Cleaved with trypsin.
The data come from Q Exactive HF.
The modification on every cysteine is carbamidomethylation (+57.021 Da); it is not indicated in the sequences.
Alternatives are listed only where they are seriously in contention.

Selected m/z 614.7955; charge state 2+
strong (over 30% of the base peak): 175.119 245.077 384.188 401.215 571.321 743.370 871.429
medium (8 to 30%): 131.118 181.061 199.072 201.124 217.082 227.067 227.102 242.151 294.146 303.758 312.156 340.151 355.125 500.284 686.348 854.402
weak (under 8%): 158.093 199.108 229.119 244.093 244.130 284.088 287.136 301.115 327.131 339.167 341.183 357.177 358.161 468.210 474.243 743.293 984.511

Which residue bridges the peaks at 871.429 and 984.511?
Gap: 113.082 | Match: leucine or isoleucine (L/I) | Residue mass: 113.084

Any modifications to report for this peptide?
Negative.

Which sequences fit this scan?
EDLQGDAVPER
P(correct): 99%

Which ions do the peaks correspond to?
743.370  y7
401.215  y3
571.321  y5
245.077  b2
175.119  y1
384.188  y3-NH3
871.429  y8
227.067  b2-H2O
854.402  y8-NH3
500.284  y4
242.151  int(LQ)
340.151  b3-H2O
686.348  y6
217.082  a2
201.124  int(DL-CO)
227.102  int(PE)
357.177  int(DLQ)
244.093  int(GDA)
984.511  y9
229.119  int(DL)
468.210  b4-H2O
358.161  b3
301.115  int(QGD)
158.093  y1-NH3
199.108  int(PE-CO)
287.136  y2-NH3

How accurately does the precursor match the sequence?
The theoretical value, m/z 614.7938, yields a relative error of +2.7 ppm.